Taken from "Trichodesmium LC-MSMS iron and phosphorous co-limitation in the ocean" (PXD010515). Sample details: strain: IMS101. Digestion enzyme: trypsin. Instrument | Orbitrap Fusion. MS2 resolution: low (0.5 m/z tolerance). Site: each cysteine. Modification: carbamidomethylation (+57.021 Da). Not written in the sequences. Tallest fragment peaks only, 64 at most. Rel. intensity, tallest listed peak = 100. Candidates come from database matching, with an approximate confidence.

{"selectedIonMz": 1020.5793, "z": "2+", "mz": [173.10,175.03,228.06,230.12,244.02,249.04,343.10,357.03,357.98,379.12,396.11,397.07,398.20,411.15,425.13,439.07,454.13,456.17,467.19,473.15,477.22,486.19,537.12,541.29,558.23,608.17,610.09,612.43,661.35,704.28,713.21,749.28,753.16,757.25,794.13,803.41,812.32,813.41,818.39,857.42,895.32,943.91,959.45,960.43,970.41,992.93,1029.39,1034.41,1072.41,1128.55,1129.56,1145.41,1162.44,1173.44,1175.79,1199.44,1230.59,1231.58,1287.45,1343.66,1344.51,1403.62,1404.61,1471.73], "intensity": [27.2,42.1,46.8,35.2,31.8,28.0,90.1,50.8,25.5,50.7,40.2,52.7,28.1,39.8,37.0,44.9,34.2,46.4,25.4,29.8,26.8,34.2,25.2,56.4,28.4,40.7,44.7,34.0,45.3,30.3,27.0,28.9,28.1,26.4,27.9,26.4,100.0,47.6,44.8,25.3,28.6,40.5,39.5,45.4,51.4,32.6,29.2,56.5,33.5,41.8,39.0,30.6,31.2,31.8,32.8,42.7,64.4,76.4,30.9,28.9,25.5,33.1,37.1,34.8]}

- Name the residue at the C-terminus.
  Arginine, R.

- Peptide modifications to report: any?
  No modifications to list.

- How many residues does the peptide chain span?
  18 residues.

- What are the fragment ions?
    175.03 y1
  228.06 b2
  357.03 b3
  456.17 b4
  486.19 y4
  537.12 y9++
  541.29 a5
  812.32 y7
  813.41 y7 M+1
  959.45 y8
  1072.41 y9
  1173.44 y10
  1230.59 y11
  1343.66 y12
  1344.51 y12 M+1
  1471.73 y13

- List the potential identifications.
  INEVIQLGTLFPQTPITR
Confidence in the match: secure

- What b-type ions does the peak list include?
  b2, b3 and b4.

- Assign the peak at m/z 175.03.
  The ion at m/z 175.03 is y1, corresponding to the last residue (R), charge 1+.